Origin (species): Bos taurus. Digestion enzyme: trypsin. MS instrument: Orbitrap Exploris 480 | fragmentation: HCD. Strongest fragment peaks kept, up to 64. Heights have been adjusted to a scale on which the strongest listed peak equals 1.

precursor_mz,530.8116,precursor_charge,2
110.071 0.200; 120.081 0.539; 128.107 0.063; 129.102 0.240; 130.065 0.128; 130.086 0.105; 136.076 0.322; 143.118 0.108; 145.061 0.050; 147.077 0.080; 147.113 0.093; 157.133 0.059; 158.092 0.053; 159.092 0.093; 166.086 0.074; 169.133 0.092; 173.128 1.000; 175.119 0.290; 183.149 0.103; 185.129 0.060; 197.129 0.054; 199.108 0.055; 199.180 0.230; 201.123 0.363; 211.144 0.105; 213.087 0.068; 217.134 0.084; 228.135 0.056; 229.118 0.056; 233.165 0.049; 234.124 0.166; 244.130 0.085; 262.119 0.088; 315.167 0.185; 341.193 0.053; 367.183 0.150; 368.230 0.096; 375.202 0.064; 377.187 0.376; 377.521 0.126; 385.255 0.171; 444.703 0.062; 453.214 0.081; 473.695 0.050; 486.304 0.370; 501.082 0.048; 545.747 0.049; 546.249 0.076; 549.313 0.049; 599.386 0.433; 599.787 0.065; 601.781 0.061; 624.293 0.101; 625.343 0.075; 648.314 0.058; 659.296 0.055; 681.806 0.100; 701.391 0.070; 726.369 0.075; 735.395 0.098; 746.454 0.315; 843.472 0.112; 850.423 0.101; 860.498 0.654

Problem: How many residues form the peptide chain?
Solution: It contains 9 residues.

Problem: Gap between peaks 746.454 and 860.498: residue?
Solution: The two peaks differ by 114.044; this matches asparagine (N), residue mass 114.043.

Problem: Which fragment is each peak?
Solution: 175.119 [y1], 385.255 [y3], 486.304 [y4], 599.386 [y5], 746.454 [y6], 860.498 [y7], 201.123 [b2], 315.167 [b3], 158.092 [y1-NH3], 368.230 [y3-NH3], 843.472 [y7-NH3], 173.128 [a2], 183.149 [internal-PL-CO], 199.108 [internal-TP], 211.144 [internal-PL], 228.135 [internal-IN], 234.124 [internal-NF-CO], 262.119 [internal-NF], 375.202 [internal-INF], 120.081 [immonium F]

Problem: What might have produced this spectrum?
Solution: SINFLTPLR
Est. probability: 99%